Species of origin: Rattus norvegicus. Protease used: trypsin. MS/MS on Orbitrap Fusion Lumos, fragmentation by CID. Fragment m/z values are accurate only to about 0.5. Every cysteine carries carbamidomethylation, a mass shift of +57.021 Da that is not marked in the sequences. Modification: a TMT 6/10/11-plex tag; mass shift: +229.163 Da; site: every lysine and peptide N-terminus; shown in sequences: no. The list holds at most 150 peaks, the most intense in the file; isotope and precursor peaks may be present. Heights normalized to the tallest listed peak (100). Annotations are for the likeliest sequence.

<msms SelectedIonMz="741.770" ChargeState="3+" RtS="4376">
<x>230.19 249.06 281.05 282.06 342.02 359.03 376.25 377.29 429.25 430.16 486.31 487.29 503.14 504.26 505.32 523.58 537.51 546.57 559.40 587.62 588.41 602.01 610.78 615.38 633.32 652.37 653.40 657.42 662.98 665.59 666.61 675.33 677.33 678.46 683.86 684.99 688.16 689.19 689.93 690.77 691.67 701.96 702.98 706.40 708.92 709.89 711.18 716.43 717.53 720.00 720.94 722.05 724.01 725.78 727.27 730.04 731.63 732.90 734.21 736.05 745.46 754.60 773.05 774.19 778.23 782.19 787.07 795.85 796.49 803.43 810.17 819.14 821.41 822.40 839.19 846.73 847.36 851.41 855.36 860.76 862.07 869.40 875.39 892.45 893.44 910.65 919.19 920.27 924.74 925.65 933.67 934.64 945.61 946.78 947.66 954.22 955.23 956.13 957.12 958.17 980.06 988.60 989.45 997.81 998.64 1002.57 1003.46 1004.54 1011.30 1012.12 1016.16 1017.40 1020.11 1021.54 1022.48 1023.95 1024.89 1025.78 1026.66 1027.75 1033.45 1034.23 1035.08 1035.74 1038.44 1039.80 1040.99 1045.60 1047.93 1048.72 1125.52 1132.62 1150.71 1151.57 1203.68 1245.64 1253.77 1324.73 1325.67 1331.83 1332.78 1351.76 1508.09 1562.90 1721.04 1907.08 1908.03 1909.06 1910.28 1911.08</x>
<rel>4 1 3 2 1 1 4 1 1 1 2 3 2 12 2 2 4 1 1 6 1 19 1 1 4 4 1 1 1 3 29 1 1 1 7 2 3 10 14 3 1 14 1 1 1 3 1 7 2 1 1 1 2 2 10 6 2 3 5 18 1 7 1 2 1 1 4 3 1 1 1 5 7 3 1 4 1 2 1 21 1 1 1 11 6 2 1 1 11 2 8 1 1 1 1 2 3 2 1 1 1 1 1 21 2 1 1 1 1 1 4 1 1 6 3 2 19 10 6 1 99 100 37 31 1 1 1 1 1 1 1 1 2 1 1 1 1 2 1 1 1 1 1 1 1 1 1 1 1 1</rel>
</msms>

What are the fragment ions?
- y(1) +K, 376.25
- y(2) +Q, 504.26
- y(3) +E, 633.32
- y(5) +ST, 821.41
- y(6) +A, 892.45
- y(7) +E, 1021.54
- y(9)++ +KE, 754.60
- y(10)++ +E, 819.14
- b(3)++ +KEK, 537.51
- b(4)++ +E, 602.01
- b(5)++ +E, 666.61
- b(6)++ +A, 701.96
- b(8)++ +ST, 795.85
- b(9)++ +E, 860.76
- b(10)++ +Q, 924.74
- y(2)-NH3, 487.29
- b(8)-H2O++, 787.07
- b(9)-H2O++, 851.41
- parent-H2O+++, 736.05
- y(1) isotope, 377.29
- y(2) isotope, 505.32
- y(5) isotope, 822.40
- y(6) isotope, 893.44
- y(7) isotope, 1022.48

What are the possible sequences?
{"KEKEEASTEQK": "very high"}

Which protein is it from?
Solute carrier family 2, facilitated glucose transporter member 2 (Slc2a2, P12336), residues 276 to 286; it is shared, with other genes numbering 1.

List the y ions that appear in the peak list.
y1, y2, y3, y5, y6, y7, y9 and y10.

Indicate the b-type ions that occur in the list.
b3, b4, b5, b6, b8, b9 and b10.

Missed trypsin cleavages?
2 skipped, after K1 and K3.